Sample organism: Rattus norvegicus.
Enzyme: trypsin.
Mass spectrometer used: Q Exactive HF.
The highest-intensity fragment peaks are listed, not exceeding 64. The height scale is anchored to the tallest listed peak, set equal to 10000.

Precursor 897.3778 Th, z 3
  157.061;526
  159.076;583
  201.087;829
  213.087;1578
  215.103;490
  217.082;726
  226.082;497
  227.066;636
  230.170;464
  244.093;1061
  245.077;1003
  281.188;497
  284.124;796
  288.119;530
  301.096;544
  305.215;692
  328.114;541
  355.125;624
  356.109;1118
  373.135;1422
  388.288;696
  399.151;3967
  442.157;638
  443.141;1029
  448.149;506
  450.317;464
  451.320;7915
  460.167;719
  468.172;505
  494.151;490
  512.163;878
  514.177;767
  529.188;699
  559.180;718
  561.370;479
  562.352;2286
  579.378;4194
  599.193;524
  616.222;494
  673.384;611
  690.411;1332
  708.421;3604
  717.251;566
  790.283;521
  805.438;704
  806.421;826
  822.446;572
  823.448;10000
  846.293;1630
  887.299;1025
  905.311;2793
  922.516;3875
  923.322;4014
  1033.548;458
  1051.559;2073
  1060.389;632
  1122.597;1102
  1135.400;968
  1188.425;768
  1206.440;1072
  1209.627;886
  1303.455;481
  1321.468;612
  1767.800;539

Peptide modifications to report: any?
Affirmative: carbamidomethylation on C14 and a TMTpro tag on K22.

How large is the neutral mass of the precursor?
From (m/z − 1.00728) × 3 we get 2689.112 Da.

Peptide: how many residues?
It has 22 residues.

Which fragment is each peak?
- 159.076: internal-SA
- 201.087: internal-AE
- 213.087: internal-DP
- 215.103: internal-VD
- 217.082: internal-ES
- 226.082: b2-H2O
- 227.066: b2-NH3
- 244.093: b2
- 245.077: internal-DE
- 284.124: internal-PDA
- 288.119: internal-SAE
- 305.215: tag ion
- 328.114: internal-DPD
- 355.125: b3-H2O
- 356.109: b3-NH3
- 373.135: b3
- 399.151: internal-DPDA
- 442.157: b4-H2O
- 443.141: b4-NH3
- 448.149: internal-C(+57.02)SAE
- 451.320: y1
- 460.167: b4
- 529.188: b5-H2O
- 559.180: internal-PDADC(+57.02)
- 561.370: y2-H2O
- 562.352: y2-NH3
- 579.378: y2
- 616.222: b6-H2O
- 690.411: y3-H2O
- 708.421: y3
- 790.283: b8-H2O
- 805.438: y4-H2O
- 806.421: y4-NH3
- 823.448: y4
- 905.311: b9-H2O
- 922.516: y5
- 923.322: b9
- 1033.548: y6-H2O
- 1051.559: y6
- 1122.597: y7
- 1135.400: b11
- 1188.425: b12-H2O
- 1206.440: b12
- 1209.627: y8
- 1303.455: b13-H2O
- 1321.468: b13
- 1767.800: y13

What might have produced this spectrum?
QDESSSSSDPDADC(+57.02)SAEVDEQK(+304.21)
Posterior probability: 99%
Also possible: none

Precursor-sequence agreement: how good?
The calculated m/z equals 897.3775; accordingly, the error equals +0.4 ppm.

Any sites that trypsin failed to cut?
No site was missed.

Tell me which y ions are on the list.
y1, y2, y3, y4, y5, y6, y7, y8 and y13.